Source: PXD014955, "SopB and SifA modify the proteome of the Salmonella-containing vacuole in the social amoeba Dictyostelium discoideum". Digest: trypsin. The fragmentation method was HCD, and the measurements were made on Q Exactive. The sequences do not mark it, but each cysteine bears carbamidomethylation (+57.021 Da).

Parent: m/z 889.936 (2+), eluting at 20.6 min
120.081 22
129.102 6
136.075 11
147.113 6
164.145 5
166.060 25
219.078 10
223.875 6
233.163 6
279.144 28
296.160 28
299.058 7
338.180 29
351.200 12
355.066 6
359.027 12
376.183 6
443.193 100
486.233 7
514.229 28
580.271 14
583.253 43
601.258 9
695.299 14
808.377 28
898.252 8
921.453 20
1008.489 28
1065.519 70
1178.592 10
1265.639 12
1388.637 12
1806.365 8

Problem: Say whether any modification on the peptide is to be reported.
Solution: Yes, specifically cyclisation to pyroglutamate on the N-terminus and oxidation on M4.

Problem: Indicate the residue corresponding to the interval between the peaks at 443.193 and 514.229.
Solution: The spacing comes out at 71.036. That corresponds to alanine (A), residue mass 71.037.

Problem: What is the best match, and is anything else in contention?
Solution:
#1 [Gln->pyro-Glu]-QLAM[Oxidation]ASLGSIIDCSSVK | confident, 99%

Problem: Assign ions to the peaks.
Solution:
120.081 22 ?
129.102 6 y1-H2O
136.075 11 ?
147.113 6 y1
164.145 5 ?
166.060 25 ?
219.078 10 int. AM[Oxidation]
223.875 6 ?
233.163 6 ?
279.144 28 ?
296.160 28 b3
299.058 7 ?
338.180 29 ?
351.200 12 ?
355.066 6 ?
359.027 12 ?
376.183 6 ?
443.193 100 b4
486.233 7 a5
514.229 28 b5
580.271 14 y5
583.253 43 b6-H2O
601.258 9 b6
695.299 14 y6
808.377 28 y7
898.252 8 ?
921.453 20 y8
1008.489 28 y9
1065.519 70 y10
1178.592 10 y11
1265.639 12 y12
1388.637 12 ?
1806.365 8 ?

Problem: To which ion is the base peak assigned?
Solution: For m/z 443.193, the assignment is b4: the first 4 residues (QLAM), charge 1+.

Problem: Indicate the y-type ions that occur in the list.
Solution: y1, y5, y6, y7, y8, y9, y10, y11 and y12.

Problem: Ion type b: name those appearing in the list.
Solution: b3, b4, b5 and b6.